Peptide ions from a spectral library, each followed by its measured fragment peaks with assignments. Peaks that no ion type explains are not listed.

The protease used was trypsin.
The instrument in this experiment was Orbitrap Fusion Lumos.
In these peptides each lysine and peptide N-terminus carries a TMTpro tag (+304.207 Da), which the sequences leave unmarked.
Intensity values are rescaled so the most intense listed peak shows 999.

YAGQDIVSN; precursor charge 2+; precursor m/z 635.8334
203.07 103 [y2-NH3]
220.09 153 [y2]
305.21 106 [whole tag]
440.28 31 [a1]
468.28 160 [b1]
539.31 286 [b2]
596.34 131 [b3]
724.40 85 [b4]
839.42 999 [b5]
924.51 40 [a6]
952.51 135 [b6]
1051.58 36 [b7]
Estimated confidence: 0.99

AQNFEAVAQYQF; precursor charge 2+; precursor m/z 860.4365
120.08 307 [Imm-F]
136.08 390 [Imm-Y]
276.13 392 [y2-H2O]
277.12 547 [y2-NH3]
376.25 249 [b1]
504.31 333 [b2]
618.35 698 [b3]
765.42 348 [b4]
894.47 559 [b5]
965.50 999 [b6]
1064.57 388 [b7]
1065.56 508 [b7 13C]
1135.60 393 [b8]
Estimated confidence: 0.99

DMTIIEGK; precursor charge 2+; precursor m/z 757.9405
420.24 523 [b1]
451.32 892 [y1]
508.34 722 [y2]
551.28 223 [b2]
637.38 475 [y3]
652.33 656 [b3]
737.42 291 [a4]
750.46 518 [y4]
765.42 999 [b4]
863.55 322 [y5]
878.50 369 [b5]
1007.54 459 [b6]
Estimated confidence: 0.99